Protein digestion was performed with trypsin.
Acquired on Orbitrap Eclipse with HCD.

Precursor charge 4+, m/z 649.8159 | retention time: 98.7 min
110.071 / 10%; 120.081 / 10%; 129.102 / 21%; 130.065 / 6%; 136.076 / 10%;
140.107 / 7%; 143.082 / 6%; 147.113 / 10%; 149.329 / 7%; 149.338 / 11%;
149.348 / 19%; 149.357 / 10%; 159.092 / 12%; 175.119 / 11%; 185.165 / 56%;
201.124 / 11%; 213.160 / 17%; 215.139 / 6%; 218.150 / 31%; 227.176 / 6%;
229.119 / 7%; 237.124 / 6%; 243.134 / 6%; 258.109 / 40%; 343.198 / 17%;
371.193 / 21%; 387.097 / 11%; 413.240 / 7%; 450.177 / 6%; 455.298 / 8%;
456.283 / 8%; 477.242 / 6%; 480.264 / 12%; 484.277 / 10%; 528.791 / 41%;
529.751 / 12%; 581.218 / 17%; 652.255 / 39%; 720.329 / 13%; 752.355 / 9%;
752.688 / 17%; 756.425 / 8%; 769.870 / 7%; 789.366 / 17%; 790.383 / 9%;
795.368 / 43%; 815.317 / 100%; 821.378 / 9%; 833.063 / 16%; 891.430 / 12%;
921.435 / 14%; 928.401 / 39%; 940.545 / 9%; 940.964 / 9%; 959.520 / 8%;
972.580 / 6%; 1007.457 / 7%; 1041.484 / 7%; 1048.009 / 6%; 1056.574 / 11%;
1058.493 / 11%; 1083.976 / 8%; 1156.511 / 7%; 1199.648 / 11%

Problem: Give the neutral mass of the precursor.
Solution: That works out to 2595.234 Da: (m/z − 1.00728) × 4.

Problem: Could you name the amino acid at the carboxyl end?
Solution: That is lysine (K).

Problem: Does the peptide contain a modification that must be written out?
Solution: Yes, the peptide is modified: carbamidomethylation on C4.

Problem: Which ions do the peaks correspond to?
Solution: 110.071 [immonium H] | 120.081 [immonium F] | 129.102 [y1-H2O] | 136.076 [immonium Y] | 147.113 [y1] | 185.165 [a2] | 201.124 [y2-NH3] | 213.160 [b2] | 218.150 [y2] | 258.109 [internal-ADA] | 343.198 [internal-VKD] | 529.751 [y9^2] | 752.355 [y19^3] | 752.688 [y19^3 13C] | 795.368 [y20^3] | 833.063 [y21^3] | 891.430 [y15^2] | 921.435 [y8] | 940.964 [y16^2] | 1041.484 [b9-NH3] | 1048.009 [y18^2] | 1058.493 [y9]

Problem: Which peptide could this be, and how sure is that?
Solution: {"VIEC(cam)DVVKDYAFVHMEKEADAK": "99%"}

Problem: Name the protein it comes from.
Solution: RNA-binding protein 14 (RBM14, Q96PK6, Homo sapiens), residues 105 to 126.

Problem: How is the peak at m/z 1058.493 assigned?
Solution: m/z 1058.493 represents y9, namely the last 9 residues (HMEKEADAK), charge 1+.

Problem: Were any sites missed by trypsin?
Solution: Missed sites: 2, after K8 and K17.